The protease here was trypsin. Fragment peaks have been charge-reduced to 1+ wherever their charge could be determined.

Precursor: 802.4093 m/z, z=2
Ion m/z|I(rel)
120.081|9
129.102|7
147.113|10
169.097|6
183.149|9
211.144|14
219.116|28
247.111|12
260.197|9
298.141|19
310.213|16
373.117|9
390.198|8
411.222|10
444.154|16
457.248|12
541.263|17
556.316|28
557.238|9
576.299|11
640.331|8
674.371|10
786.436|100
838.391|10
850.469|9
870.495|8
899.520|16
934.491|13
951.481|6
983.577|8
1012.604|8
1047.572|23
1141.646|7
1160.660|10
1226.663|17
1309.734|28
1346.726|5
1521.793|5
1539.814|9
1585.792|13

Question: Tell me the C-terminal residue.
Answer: Residue: lysine (K).

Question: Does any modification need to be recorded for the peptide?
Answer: Yes, as follows: carbamidomethylation on C1 and oxidation on M7.

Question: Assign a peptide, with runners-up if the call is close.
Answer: C[Carbamidomethyl]PDALLM[Oxidation]LGDLELK
Estimated probability: 99%

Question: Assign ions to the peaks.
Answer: y1-18 = 129.102, y1 = 147.113, y2 = 260.197, b3 = 373.117, b4 = 444.154, b5 = 557.238, y6 = 674.371, y8-64 = 870.495, y8 = 934.491, y9-64 = 983.577, y9 = 1047.572, y10 = 1160.660, y12 = 1346.726